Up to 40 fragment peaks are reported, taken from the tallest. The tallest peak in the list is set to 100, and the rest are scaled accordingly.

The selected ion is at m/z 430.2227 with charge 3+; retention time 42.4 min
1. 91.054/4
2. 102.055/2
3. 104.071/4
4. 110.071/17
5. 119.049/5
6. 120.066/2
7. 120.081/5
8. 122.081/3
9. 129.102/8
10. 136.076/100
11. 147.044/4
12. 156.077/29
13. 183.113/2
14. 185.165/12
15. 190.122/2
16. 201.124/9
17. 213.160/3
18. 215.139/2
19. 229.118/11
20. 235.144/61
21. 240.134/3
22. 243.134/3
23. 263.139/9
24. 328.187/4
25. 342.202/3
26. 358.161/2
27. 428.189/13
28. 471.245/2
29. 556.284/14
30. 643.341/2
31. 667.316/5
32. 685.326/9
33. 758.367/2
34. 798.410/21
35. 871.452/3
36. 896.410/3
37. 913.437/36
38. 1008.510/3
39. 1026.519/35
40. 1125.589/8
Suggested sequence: YVIDLEKGSQH [99%]
Modifications: none; Formula: C57H89N15O19; Theoretical neutral mass: 1287.6459 Da; Matched intensity: 89%; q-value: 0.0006; Species: Homo sapiens; Observed mass: 1287.646 Da
Peak annotations: 156.077 (y1); 428.189 (y4); 556.284 (y5); 685.326 (y6); 798.410 (y7); 913.437 (y8); 1026.519 (y9); 1125.589 (y10); 263.139 (b2); 667.316 (y6-H2O); 896.410 (y8-NH3); 1008.510 (y9-H2O); 235.144 (a2); 185.165 (internal VI-CO); 201.124 (internal ID-CO); 213.160 (internal VI); 215.139 (internal LE-CO); 229.118 (internal ID); 243.134 (internal LE); 328.187 (internal VID); 342.202 (internal IDL); 358.161 (internal DLE); 471.245 (internal IDLE); 102.055 (immonium E); 110.071 (immonium H); 136.076 (immonium Y)

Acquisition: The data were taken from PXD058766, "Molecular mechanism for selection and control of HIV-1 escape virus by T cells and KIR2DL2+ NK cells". Species listed for the study: Homo sapiens and Human immunodeficiency virus 1. Conditions of this sample: strain: CD4.221-C*12:02; material: B lymphoblastoid cells; treatment: HIV-1 NL4-3 PolV472A infection; genotype: virus Pol V472A mutant; time: 3 days post infection; extract: HLA class I peptides (W6/32 immunoprecipitation); fraction: odd fraction pool. Enzyme field: none; sample not digested. These spectra were measured on Q Exactive HF.